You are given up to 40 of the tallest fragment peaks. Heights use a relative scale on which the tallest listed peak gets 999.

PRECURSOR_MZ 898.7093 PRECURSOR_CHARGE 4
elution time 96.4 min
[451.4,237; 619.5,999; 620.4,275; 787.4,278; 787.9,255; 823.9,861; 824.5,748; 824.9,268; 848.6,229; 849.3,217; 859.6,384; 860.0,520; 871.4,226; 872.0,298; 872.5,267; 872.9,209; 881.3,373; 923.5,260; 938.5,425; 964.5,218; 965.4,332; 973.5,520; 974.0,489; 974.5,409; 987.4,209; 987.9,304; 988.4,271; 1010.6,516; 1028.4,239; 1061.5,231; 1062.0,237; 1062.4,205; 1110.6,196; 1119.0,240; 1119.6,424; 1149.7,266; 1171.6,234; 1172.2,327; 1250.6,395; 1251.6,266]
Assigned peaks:
| m/z | ion |
|---|---|
| 451.4 | y1 +K[+304.2071] |
| 619.5 | y3 +PA |
| 823.9 | y12^2+ |
| 859.6 | y13^2+ +A |
| 1171.6 | y19^2+ |
| 1149.7 | b7 |
| 1250.6 | b8 +T |
| 787.4 | b11^2+ +PLL |
| 973.5 | b15^2+ |
| 1061.5 | y7-H2O |
| 964.5 | b15-H2O^2+ |
| 620.4 | y3 isotope |
| 1251.6 | b8 isotope |
Plausible peptides:
1. [+42.0106]-SDK[+304.2071]DDIETPLLTEAAPILEDGNC[+57.0215]EPAK[+304.2071], probability 90%
Chemical formula: C142[13C]14H253N33[15N]4O56S
Monoisotopic mass: 3590.8159 Da
Mass error: -2.2 ppm
Matched intensity: 37%
Organism: Homo sapiens
Measured neutral mass: 3590.808 Da

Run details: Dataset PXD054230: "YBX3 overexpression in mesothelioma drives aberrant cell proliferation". The sample comes from Homo sapiens. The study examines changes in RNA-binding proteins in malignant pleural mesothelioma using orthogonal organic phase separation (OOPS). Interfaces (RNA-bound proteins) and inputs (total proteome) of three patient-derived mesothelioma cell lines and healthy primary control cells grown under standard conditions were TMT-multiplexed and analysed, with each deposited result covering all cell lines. Digestion of the proteins employed trypsin. Instrument: Orbitrap Fusion Lumos (fragmentation by CID). Fragment tolerance: 0.5 m/z.